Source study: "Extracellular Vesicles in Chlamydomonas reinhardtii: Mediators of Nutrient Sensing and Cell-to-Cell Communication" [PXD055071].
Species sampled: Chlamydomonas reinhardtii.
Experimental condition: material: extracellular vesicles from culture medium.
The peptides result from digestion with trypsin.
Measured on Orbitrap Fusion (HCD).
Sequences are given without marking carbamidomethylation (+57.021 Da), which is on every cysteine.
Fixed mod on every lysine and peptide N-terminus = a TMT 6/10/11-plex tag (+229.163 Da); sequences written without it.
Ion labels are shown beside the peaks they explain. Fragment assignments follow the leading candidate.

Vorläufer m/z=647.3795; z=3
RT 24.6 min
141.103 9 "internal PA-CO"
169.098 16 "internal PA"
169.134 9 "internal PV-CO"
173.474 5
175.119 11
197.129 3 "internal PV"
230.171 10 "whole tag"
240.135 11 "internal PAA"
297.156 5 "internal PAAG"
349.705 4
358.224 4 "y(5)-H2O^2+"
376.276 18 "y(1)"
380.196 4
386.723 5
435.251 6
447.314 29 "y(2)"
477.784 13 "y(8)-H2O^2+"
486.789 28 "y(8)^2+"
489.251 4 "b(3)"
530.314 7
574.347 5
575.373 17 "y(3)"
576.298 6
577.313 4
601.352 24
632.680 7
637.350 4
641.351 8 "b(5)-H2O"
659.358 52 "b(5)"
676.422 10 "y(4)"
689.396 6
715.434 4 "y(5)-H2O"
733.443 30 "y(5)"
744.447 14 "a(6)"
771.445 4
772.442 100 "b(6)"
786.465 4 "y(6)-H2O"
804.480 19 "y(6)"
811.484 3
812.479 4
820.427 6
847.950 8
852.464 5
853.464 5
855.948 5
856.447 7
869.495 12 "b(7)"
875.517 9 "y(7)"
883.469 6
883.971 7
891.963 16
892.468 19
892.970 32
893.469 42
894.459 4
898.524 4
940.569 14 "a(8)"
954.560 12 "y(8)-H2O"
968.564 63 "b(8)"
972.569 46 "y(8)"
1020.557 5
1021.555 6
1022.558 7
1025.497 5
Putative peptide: DSGIGLPVPAAGTQAK (secure, 99%)
Mods: only the fixed ones
Molecular formula: C80[13C]8H148N20[15N]2O26
Theoretical neutral mass: 1939.1144 Da
Mass error: +1.2 ppm
Bond coverage: 12 of 15